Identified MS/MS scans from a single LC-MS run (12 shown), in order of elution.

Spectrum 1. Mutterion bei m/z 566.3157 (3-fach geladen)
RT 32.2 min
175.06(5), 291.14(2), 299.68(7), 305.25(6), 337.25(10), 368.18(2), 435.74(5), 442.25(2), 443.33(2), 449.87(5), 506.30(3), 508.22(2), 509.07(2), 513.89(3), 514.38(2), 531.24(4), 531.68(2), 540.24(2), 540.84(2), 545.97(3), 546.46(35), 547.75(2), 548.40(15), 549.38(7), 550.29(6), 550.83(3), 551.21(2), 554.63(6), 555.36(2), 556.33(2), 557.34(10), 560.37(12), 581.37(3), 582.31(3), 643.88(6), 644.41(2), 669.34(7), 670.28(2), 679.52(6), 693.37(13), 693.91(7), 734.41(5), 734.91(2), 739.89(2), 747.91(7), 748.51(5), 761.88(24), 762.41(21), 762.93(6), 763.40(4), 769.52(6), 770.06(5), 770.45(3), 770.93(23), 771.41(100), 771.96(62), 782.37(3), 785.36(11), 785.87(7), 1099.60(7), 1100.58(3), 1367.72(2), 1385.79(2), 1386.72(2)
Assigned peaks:
mz,ion
175.06,y1 +R
669.34,y6
782.37,y7 +I
1099.60,y10 +PGY
442.25,b1 +(+304.21)-H
299.68,b2++ +R
643.88,b9++
1385.79,b10 +V
693.37,b10++
761.88,b11++ +H
581.37,b2-NH3
734.41,b4-H2O
1367.72,b10-H2O
560.37,parent-H2O+++
670.28,y6 M+1
1100.58,y10 M+1
1386.72,b10 M+1
Sequence: (+304.21)-HRPGYISGNVHR [99%]
Mass error: +0.6 ppm; Explained intensity: 20%; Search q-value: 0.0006

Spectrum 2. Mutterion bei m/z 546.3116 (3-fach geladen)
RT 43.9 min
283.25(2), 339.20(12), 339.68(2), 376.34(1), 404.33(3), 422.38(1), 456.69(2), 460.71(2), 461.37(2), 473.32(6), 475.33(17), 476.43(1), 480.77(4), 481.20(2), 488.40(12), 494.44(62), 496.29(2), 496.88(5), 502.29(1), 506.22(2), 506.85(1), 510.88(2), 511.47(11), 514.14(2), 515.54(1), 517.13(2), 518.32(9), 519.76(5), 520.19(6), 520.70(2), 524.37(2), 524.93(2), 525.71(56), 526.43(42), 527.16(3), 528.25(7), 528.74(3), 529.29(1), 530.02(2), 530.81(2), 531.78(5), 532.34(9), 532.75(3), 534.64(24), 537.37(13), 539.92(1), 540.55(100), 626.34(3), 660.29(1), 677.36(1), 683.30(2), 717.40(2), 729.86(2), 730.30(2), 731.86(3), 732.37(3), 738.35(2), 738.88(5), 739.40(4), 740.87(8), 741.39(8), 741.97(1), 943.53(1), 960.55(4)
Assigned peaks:
mz,ion
960.55,y9
480.77,y9++
339.20,b3++ +(+304.21)-RTD
531.78,b8++
731.86,b11++ +FRP
488.40,b11+++
540.55,parent-H2O+++
Sequence: (+304.21)-RTDGSVAAFRPR [99%]
Mass error: -0.0 ppm; Explained intensity: 27%; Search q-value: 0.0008

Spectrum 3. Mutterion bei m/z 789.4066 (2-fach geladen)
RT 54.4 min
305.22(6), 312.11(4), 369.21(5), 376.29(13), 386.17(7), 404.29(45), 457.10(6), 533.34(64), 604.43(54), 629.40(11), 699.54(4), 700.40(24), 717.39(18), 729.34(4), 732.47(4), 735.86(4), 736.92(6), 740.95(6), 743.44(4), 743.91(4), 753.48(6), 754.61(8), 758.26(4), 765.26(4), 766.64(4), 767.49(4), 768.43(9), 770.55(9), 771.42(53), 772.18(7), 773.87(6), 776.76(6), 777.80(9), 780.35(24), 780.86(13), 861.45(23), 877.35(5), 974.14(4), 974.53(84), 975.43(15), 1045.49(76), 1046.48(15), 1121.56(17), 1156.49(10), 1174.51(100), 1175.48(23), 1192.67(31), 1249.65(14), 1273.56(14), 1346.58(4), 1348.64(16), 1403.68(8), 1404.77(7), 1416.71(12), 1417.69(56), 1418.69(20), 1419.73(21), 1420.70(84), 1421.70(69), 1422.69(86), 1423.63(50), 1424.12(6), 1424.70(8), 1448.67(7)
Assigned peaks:
mz,ion
386.17,y4
717.39,y7 +PYA
877.35,y8 +C(+57.02)
974.53,y9 +P
1045.49,y10 +A
1174.51,y11 +E
404.29,b1 +(+304.21)-V
533.34,b2 +E
604.43,b3 +A
861.45,b5 +PC(+57.02)
1121.56,b7 +PY
1192.67,b8 +A
1249.65,b9 +G
1346.58,b10 +P
1403.68,b11 +G
312.11,y3-NH3
369.21,y4-NH3
700.40,y7-NH3
1156.49,y11-H2O
376.29,a1
780.35,parent-H2O++
975.43,y9 M+1
1046.48,y10 M+1
1175.48,y11 M+1
1404.77,b11 M+1
Sequence: (+304.21)-VEAPC(+57.02)PYAGPGR [99%]
Mass error: -0.4 ppm; Explained intensity: 51%; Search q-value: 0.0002

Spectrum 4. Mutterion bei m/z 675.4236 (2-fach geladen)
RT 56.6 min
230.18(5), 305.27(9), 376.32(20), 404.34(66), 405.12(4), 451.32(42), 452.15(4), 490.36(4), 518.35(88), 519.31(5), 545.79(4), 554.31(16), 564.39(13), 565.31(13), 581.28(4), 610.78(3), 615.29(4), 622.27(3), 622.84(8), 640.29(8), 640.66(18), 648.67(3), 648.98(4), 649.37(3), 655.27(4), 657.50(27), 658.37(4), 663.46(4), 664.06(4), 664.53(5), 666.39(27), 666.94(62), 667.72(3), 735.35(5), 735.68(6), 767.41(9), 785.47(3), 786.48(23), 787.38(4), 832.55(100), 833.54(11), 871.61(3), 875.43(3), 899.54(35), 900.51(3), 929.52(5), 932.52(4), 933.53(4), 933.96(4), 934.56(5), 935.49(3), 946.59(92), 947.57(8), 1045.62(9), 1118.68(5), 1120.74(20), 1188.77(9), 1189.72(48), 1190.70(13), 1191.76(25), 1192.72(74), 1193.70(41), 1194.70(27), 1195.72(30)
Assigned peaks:
mz,ion
451.32,y1 +K(+304.21)
564.39,y2 +I
832.55,y5 +PGN
946.59,y6 +N
404.34,b1 +(+304.21)-V
518.35,b2 +N
615.29,b3 +P
786.48,b5 +GN
899.54,b6 +I
929.52,y6-NH3
376.32,a1
490.36,a2
871.61,a6
666.39,parent-H2O++
452.15,y1 M+1
519.31,b2 M+1
787.38,b5 M+1
833.54,y5 M+1
900.51,b6 M+1
947.57,y6 M+1
Sequence: (+304.21)-VNPGNIK(+304.21) [98%]
Mass error: +0.2 ppm; Explained intensity: 50%; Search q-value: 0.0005

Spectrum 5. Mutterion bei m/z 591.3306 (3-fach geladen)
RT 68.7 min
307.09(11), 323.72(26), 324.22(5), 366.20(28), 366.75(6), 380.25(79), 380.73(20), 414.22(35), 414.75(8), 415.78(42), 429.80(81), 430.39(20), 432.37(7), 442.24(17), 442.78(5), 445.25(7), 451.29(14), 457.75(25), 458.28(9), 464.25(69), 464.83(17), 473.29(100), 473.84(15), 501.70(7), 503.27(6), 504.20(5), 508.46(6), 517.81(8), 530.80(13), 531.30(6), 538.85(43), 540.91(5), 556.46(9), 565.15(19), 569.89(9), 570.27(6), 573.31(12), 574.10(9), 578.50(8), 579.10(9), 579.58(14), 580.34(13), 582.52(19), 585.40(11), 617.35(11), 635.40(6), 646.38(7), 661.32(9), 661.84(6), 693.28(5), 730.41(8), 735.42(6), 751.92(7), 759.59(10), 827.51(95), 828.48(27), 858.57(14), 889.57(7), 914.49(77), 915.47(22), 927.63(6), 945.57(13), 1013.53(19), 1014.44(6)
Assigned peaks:
mz,ion
432.37,y3 +EQR
503.27,y4 +A
617.35,y5 +N
730.41,y6 +L
366.20,y6++
827.51,y7 +P
914.49,y8 +S
457.75,y8++
1013.53,y9 +V
442.24,b1 +(+304.21)-H
646.38,b3 +FG
323.72,b3++
759.59,b4 +L
380.25,b4++
858.57,b5 +V
429.80,b5++
945.57,b6 +S
473.29,b6++
578.50,b8++ +PL
635.40,b9++ +N
735.42,b11++ +AE
927.63,b6-H2O
464.25,b6-H2O++
414.22,y7++ or a1
585.40,parent-H2O+++
828.48,y7 M+1
915.47,y8 M+1
1014.44,y9 M+1
Sequence: (+304.21)-HFGLVSPLNAEQR [99%]
Mass error: -0.1 ppm; Explained intensity: 66%; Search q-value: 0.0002

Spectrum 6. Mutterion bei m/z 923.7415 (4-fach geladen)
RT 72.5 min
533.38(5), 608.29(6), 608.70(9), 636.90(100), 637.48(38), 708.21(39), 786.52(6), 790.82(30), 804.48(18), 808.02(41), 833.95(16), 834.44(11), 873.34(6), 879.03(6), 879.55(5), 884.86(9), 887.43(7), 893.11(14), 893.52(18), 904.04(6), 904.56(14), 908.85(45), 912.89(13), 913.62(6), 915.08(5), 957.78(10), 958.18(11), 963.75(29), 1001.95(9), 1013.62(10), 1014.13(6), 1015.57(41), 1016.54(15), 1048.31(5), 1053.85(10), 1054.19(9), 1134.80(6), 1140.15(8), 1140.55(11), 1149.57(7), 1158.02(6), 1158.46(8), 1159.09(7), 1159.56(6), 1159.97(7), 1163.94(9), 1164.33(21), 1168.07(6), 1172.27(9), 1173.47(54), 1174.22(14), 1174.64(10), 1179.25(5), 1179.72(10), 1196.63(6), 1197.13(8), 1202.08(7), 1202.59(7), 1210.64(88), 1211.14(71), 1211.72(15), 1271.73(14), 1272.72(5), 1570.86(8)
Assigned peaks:
mz,ion
1015.57,y9
833.95,y15++
608.70,y16+++ +R
708.21,y19+++ +LGE
808.02,y22+++ +GLE
963.75,y26+++
1001.95,y27+++ +D
1054.19,y28+++ +R
533.38,b2 +(+304.21)-ID
804.48,b4 +RD
1271.73,b8
1570.86,b11 +GLE
1013.62,b15++
1210.64,b19++
893.52,b21+++ +TR
1140.55,b28+++
1173.47,b29+++ +V
904.56,a5
1016.54,y9 M+1
Sequence: (+304.21)-IDRDQPLEGLELGERPAPETRPGWSTVNVR [90%]
Mass error: -0.9 ppm; Explained intensity: 42%; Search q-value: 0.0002

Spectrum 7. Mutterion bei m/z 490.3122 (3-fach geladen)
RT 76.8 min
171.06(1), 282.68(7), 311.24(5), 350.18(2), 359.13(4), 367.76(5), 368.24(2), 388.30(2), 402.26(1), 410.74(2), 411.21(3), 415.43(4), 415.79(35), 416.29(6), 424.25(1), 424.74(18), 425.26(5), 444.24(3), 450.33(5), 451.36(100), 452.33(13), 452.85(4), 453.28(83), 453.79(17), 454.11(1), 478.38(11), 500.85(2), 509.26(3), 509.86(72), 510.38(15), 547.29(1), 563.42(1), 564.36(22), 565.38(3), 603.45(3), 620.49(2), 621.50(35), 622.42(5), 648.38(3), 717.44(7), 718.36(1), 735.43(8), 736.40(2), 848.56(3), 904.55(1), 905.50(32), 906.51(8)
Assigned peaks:
mz,ion
451.36,y1 +K(+304.21)
564.36,y2 +L
282.68,y2++
621.50,y3 +G
311.24,y3++
367.76,y4++ +L
411.21,y5++ +S
648.38,b3 +(+304.21)-ELT
735.43,b4 +S
848.56,b5 +L
424.74,b5++
905.50,b6 +G
453.28,b6++
509.86,b7++ +L
603.45,y3-H2O
452.85,y6-H2O++
415.79,b5-H2O++
444.24,b6-H2O++
452.33,y1 M+1
565.38,y2 M+1
622.42,y3 M+1
736.40,b4 M+1
906.51,b6 M+1
Sequence: (+304.21)-ELTSLGLK(+304.21) [99%]
Mass error: -0.7 ppm; Explained intensity: 83%; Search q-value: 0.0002

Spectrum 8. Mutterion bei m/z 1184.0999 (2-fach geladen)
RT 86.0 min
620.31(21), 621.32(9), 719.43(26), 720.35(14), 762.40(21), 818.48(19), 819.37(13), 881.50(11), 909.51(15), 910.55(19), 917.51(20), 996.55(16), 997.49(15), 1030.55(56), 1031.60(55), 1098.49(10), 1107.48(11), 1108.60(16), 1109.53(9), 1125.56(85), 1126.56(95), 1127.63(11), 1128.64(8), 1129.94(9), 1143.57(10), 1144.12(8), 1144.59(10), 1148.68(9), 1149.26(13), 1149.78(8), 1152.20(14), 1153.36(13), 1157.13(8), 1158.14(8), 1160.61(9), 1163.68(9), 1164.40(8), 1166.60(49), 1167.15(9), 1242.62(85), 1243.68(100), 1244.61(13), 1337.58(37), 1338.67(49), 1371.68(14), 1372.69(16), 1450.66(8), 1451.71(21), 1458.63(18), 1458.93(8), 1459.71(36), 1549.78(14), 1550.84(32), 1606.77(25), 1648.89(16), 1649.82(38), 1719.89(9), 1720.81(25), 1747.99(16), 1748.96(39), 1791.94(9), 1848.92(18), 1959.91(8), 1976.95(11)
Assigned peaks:
mz,ion
620.31,y5
719.43,y6 +V
818.48,y7 +V
917.51,y8 +V
1030.55,y9 +I
1242.62,y11 +PD
1371.68,y12 +E
1458.63,y13 +S
1719.89,y15 +NF
762.40,b5
909.51,b6 +F
996.55,b7 +S
1125.56,b8 +E
1337.58,b10 +PD
1450.66,b11 +I
1549.78,b12 +V
1648.89,b13 +V
1747.99,b14 +V
1107.48,b8-H2O
1108.60,b8-NH3
881.50,a6
621.32,y5 M+1
720.35,y6 M+1
819.37,y7 M+1
1109.53,b8-NH3 M+1
Sequence: (+304.21)-SQGANFSEPDIVVVWDGSR [99%]
Mass error: +1.1 ppm; Explained intensity: 40%; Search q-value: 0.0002

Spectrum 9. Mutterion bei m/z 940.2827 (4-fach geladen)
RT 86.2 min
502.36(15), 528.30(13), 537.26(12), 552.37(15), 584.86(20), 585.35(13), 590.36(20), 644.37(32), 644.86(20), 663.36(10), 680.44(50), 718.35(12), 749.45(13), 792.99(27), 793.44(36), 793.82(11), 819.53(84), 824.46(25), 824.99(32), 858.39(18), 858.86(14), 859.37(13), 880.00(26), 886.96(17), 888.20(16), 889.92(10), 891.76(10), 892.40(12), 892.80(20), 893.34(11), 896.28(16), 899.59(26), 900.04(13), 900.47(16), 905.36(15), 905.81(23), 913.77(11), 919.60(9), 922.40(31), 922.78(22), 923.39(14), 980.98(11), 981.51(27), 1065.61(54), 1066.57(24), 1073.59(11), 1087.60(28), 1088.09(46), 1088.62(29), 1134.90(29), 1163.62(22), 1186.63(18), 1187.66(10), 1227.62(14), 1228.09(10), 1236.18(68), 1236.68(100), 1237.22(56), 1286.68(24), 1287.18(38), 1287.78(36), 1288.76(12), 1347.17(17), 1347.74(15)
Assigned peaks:
mz,ion
552.37,y2 +TK(+304.21)
1065.61,y7
792.99,y9++ +SK(+304.21)
899.59,y11++ +NV
1236.68,y17++
1287.18,y18++ +T
590.36,b3 +(+304.21)-LTA
1073.59,b8
1186.63,b9 +L
1287.78,b10 +T
980.98,b16++
1087.60,b18++ +NV
1347.17,b20++ +SK(+304.21)
858.39,y18+++ or b14-H2O++
1066.57,y7 M+1
1288.76,b10 M+1
Sequence: (+304.21)-LTAPGDITLTPDAYNINVSK(+304.21)PISTDTK(+304.21) [90%]
Mass error: +1.2 ppm; Explained intensity: 30%; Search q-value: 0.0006

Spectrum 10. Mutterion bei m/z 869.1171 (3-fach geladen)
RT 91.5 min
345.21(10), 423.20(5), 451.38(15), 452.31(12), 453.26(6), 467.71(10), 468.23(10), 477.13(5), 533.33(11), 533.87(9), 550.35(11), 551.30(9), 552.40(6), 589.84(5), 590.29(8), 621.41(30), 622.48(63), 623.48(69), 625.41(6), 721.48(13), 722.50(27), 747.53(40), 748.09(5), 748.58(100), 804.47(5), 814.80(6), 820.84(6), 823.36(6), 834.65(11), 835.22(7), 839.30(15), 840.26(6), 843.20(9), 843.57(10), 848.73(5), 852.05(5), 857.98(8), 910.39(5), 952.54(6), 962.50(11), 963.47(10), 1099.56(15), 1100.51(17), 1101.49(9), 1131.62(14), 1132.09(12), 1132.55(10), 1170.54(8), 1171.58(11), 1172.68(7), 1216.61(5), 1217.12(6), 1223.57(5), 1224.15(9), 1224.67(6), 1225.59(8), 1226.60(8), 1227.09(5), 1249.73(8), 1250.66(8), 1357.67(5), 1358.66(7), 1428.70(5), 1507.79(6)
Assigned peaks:
mz,ion
345.21,y3 +GLR
804.47,y7
962.50,y9 +SA
1099.56,y10 +H
550.35,y10++
1170.54,y11 +A
952.54,b7
533.33,b8++ +L
1249.73,b10 +LA
1250.66,b10 M+1
Sequence: (+304.21)-EATSSTALLAWAHSAC(+57.02)ALDGLR [90%]
Mass error: +0.2 ppm; Explained intensity: 12%; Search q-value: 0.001

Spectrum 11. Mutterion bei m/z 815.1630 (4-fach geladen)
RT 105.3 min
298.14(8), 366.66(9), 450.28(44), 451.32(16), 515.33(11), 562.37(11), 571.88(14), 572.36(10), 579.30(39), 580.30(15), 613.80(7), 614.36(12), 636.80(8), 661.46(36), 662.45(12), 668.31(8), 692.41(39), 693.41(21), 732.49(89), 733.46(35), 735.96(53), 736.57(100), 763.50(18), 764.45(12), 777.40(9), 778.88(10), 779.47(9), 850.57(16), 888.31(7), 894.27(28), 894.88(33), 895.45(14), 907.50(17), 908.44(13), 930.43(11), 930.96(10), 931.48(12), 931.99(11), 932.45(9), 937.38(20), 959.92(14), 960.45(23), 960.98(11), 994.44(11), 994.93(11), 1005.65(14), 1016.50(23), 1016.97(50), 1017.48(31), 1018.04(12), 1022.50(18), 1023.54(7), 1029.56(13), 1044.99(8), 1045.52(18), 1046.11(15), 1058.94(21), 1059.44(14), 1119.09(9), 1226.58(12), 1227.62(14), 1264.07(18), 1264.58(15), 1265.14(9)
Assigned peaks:
mz,ion
450.28,y4
579.30,y5 +E
692.41,y6 +I
850.57,y8 +SA
907.50,y9 +G
1022.50,y10 +D
1226.58,y12 +GF
613.80,y12++
894.88,y17++
930.43,y18++ +A
562.37,b3 +(+304.21)-SVA
661.46,b4 +V
732.49,b5 +A
1029.56,b8 +PAE
636.80,b10++ +LE
735.96,b12++ +QA
931.48,b15++ +FDE
1016.97,b17++ +GI
1044.99,b18++ +G
763.50,y7 or y15++
451.32,y4 M+1
580.30,y5 M+1
662.45,b4 M+1
693.41,y6 M+1
733.46,b5 M+1
1023.54,y10 M+1
Sequence: (+304.21)-SVAVAPAELEQAFDEGIGFDGSAIEGFAR [99%]
Mass error: +0.5 ppm; Explained intensity: 51%; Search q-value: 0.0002

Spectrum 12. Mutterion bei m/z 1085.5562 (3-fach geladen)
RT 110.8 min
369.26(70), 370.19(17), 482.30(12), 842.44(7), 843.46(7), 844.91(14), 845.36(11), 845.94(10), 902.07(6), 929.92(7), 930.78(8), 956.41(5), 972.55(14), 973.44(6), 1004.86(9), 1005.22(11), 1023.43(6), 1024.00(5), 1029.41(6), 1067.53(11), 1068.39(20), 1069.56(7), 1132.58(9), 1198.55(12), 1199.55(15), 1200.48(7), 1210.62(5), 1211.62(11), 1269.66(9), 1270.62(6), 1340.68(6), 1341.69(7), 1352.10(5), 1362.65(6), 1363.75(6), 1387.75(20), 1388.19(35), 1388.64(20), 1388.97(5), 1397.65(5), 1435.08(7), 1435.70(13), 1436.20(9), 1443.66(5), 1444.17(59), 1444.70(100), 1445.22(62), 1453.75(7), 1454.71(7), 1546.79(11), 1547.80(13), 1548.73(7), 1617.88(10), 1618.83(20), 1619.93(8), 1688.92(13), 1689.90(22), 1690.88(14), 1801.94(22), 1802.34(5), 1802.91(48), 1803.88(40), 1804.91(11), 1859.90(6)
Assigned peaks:
mz,ion
369.26,y3 +PPR
482.30,y4 +L
1210.62,y12
1453.75,y14 +GW
1132.58,b9
1362.65,b11 +TE
1546.79,b13 +AL
1617.88,b14 +A
1688.92,b15 +A
844.91,b15++
1801.94,b16 +L
929.92,b17++ +G
1444.17,b27++
1435.70,y14-H2O
370.19,y3 M+1
1363.75,b11 M+1
1454.71,y14 M+1
1547.80,b13 M+1
Sequence: (+304.21)-VEAAAGDDVTEALAALGWGADELDGALPPR [90%]
Mass error: +1.2 ppm; Explained intensity: 31%; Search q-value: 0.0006

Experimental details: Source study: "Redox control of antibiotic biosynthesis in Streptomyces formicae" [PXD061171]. This sample is of Streptomyces formicae origin. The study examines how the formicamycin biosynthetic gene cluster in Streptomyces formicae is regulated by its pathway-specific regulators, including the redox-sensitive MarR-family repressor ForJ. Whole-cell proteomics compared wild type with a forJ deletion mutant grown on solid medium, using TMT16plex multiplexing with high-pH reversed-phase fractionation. The sample: material: whole-cell biomass; medium: SFM agar; time: 5 days growth. Proteolysis was carried out with trypsin. Note that the data were acquired on Orbitrap Eclipse with CID fragmentation. Fragment masses are of low resolution, good to about 0.5 m/z.